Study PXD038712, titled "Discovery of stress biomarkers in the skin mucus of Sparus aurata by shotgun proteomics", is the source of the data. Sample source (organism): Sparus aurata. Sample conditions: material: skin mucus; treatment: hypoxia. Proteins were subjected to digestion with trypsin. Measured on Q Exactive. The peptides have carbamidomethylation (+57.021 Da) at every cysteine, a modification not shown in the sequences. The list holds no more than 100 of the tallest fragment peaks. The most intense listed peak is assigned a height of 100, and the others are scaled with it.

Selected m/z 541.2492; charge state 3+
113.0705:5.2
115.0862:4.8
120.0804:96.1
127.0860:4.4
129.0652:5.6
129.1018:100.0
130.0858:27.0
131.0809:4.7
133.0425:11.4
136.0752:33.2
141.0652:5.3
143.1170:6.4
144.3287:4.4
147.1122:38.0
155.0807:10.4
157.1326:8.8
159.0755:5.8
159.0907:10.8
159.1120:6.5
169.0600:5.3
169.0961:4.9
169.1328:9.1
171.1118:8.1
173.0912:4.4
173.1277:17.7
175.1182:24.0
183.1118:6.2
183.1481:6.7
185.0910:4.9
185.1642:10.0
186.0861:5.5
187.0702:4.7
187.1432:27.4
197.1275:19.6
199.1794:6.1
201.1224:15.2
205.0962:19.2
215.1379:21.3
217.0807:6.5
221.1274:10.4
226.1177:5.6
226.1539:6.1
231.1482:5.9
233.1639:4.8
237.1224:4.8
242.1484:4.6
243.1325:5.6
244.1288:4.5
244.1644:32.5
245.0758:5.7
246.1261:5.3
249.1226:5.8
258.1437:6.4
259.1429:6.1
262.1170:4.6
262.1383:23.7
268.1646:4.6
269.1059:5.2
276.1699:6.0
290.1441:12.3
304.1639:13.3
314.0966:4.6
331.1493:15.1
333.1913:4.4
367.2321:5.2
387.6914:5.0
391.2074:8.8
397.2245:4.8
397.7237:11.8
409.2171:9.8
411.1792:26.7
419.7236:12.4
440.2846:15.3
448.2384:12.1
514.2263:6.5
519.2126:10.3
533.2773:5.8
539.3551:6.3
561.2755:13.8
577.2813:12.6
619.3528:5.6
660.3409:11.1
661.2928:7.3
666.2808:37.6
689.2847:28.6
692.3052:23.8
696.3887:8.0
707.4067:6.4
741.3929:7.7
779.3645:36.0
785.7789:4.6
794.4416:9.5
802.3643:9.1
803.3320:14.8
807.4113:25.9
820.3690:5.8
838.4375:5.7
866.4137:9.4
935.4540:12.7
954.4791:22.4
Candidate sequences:
1. CLHMFLQDESVDK (prob. 99%)
Elemental formula: C69H108N18O23S2 | Error: -1.1 ppm | Cleavages seen: 8 of 12 | Protein: Sorting nexin 3 (SNX3, A0A671V4H4) | Protein positions: 140-152 | Taxon: Sparus aurata | Observed mass: 1620.726 Da | Residues the ladder does not order: C1-H3, M4-F5, S10-V11
Peaks accounted for:
120.08	immonium F
129.10	y(1)-H2O
130.09	y(1)-NH3
133.04	a(1)
147.11	y(1)
244.13	y(2)-H2O
246.13	a(2)
262.14	y(2)
411.18	b(3)
448.24	y(4)
514.23	b(8)-H2O 2+
577.28	y(5)
661.29	a(5)
689.28	b(5)
692.31	y(6)
802.36	b(6)
803.33	y(7)-NH3
820.37	y(7)